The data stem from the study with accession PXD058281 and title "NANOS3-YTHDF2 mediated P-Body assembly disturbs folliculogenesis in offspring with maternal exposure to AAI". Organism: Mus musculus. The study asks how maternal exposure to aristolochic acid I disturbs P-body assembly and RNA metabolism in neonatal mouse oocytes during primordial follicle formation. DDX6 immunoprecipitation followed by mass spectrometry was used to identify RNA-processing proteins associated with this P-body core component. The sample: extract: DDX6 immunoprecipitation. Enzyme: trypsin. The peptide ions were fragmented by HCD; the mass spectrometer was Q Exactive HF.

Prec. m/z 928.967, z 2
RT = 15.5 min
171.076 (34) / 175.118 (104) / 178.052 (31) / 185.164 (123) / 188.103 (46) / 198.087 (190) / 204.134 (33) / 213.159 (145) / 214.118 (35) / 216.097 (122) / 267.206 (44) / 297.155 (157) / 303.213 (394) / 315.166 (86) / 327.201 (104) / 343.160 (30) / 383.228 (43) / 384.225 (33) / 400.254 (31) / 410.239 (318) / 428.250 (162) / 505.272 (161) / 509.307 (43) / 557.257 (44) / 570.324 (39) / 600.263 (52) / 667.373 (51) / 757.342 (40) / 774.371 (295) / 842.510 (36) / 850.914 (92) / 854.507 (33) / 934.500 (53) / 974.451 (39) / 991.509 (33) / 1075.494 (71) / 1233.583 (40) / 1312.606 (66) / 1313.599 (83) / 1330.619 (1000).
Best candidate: LVNTVPSATAEPGDSDKR (confident, 99%)
Modified residues: none | Molecular formula: C77H129N23O30 | Matched intensity: 86% | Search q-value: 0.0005 | Precursor neutral mass: 1855.919 Da
Assignments: y1 at 175.118, a2 at 185.164, internal NT-CO at 188.103, internal NT-H2O at 198.087, b2 at 213.159, internal VN at 214.118, internal NT at 216.097, internal VNT-H2O at 297.155, y2 at 303.213, internal VNT at 315.166, b3 at 327.201, a4 at 400.254, b4-H2O at 410.239, b4 at 428.250, y4 at 505.272, b5-H2O at 509.307, internal PSATAE at 557.257, internal PGDSDK at 600.263, y7-NH3 at 757.342, y7 at 774.371, y9 at 974.451, y10 at 1075.494, y13-H2O at 1312.606, y13-NH3 at 1313.599, y13 at 1330.619